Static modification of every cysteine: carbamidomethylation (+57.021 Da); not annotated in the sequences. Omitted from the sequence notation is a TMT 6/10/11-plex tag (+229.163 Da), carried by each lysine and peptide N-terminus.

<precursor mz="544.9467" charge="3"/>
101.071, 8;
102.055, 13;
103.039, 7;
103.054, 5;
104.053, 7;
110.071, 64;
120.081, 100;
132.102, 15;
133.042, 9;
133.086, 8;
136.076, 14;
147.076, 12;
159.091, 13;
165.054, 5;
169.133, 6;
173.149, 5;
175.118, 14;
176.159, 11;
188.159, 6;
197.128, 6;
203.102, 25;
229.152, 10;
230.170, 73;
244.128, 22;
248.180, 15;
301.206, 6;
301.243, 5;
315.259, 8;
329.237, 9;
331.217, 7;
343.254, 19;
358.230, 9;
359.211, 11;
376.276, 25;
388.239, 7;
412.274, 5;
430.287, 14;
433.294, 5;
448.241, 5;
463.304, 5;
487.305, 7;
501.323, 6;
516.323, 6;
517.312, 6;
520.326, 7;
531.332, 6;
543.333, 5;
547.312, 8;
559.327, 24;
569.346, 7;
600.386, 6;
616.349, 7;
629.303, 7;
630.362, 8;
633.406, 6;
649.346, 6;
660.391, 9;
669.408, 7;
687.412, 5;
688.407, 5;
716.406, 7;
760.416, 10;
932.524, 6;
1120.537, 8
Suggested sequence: ISEFGNNEHMIL 70%
Precursor neutral mass: 1631.818 Da
Annotated peaks:
101.071, 8 <?>;
102.055, 13 <imm(E)>;
103.039, 7 <?>;
103.054, 5 <?>;
104.053, 7 <imm(M)>;
110.071, 64 <imm(H)>;
120.081, 100 <imm(F)>;
132.102, 15 <y1+>;
133.042, 9 <?>;
133.086, 8 <?>;
136.076, 14 <?>;
147.076, 12 <?>;
159.091, 13 <?>;
165.054, 5 <?>;
169.133, 6 <?>;
173.149, 5 <?>;
175.118, 14 <?>;
176.159, 11 <?>;
188.159, 6 <?>;
197.128, 6 <?>;
203.102, 25 <?>;
229.152, 10 <?>;
230.170, 73 <whole tag>;
244.128, 22 <?>;
248.180, 15 <?>;
301.206, 6 <?>;
301.243, 5 <?>;
315.259, 8 <a1+>;
329.237, 9 <?>;
331.217, 7 <?>;
343.254, 19 <b1+>;
358.230, 9 <?>;
359.211, 11 <?>;
376.276, 25 <?>;
388.239, 7 <?>;
412.274, 5 <b2-H2O+>;
430.287, 14 <b2+>;
433.294, 5 <?>;
448.241, 5 <?>;
463.304, 5 <?>;
487.305, 7 <?>;
501.323, 6 <?>;
516.323, 6 <?>;
517.312, 6 <?>;
520.326, 7 <?>;
531.332, 6 <a3+>;
543.333, 5 <?>;
547.312, 8 <?>;
559.327, 24 <b3+>;
569.346, 7 <?>;
600.386, 6 <?>;
616.349, 7 <?>;
629.303, 7 <b9++>;
630.362, 8 <?>;
633.406, 6 <?>;
649.346, 6 <?>;
660.391, 9 <?>;
669.408, 7 <?>;
687.412, 5 <?>;
688.407, 5 <?>;
716.406, 7 <?>;
760.416, 10 <?>;
932.524, 6 <?>;
1120.537, 8 <b8+>

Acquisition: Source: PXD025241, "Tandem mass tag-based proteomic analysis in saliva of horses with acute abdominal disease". The sample comes from Equus caballus. Digest: trypsin. Spectra were acquired on Q Exactive Plus.